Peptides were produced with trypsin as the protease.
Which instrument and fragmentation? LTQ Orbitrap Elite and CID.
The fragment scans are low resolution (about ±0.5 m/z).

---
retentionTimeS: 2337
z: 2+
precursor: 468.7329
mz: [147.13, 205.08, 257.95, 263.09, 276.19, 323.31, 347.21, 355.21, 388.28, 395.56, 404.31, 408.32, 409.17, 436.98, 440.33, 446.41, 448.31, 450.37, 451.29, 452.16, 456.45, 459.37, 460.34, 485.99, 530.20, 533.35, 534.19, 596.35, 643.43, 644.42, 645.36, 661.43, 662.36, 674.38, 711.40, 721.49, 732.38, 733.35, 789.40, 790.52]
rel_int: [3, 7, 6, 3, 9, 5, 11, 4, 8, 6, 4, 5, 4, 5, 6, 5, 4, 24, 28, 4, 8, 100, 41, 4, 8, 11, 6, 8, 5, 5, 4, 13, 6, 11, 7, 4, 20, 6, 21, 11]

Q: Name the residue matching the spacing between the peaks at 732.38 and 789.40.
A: The match is glycine (G): gap 57.02, residue mass 57.02.

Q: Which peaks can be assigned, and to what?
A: {"147.13": "y1", "347.21": "y3", "533.35": "y4", "732.38": "y6", "789.40": "y7", "205.08": "b2", "404.31": "b4", "276.19": "b3 or y2", "661.43": "y5 or b6", "459.37": "precursor-H2O++", "733.35": "y6 M+1", "790.52": "y7 M+1"}

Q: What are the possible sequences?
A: FGAQWAEK
Match confidence: 99%
Alternative assignments: none close